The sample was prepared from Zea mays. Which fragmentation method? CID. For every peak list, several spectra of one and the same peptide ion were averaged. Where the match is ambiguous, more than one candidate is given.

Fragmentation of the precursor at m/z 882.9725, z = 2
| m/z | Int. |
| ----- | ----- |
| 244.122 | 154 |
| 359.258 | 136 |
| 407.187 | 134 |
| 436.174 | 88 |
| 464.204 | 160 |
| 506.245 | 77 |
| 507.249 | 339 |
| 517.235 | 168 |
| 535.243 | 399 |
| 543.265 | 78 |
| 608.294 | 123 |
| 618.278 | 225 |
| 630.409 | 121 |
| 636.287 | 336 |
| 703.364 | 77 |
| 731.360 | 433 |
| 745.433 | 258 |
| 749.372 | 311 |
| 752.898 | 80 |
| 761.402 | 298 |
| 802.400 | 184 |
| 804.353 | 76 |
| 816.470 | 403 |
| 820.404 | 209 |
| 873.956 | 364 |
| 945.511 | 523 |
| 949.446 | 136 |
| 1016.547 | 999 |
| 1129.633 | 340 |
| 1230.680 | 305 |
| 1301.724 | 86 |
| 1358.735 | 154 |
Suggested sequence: SGVYGATLAEADTAVVLK 99%
Modifications: none
Elemental formula: C78H129N19O27
Calculated monoisotopic mass: 1763.9305 Da
Matched intensity: 95%
Fragment annotation: 244.122 b3, 359.258 y3, 407.187 b4, 464.204 b5, 507.249 a6, 517.235 b6-H2O, 535.243 b6, 608.294 a7, 618.278 b7-H2O, 630.409 y6, 636.287 b7, 731.360 b8-H2O, 745.433 y7, 749.372 b8, 752.898 y15-NH3++, 761.402 y15++, 802.400 b9-H2O, 816.470 y8, 820.404 b9, 873.956 prec-H2O++, 945.511 y9, 949.446 b10, 1016.547 y10, 1129.633 y11, 1230.680 y12, 1301.724 y13, 1358.735 y14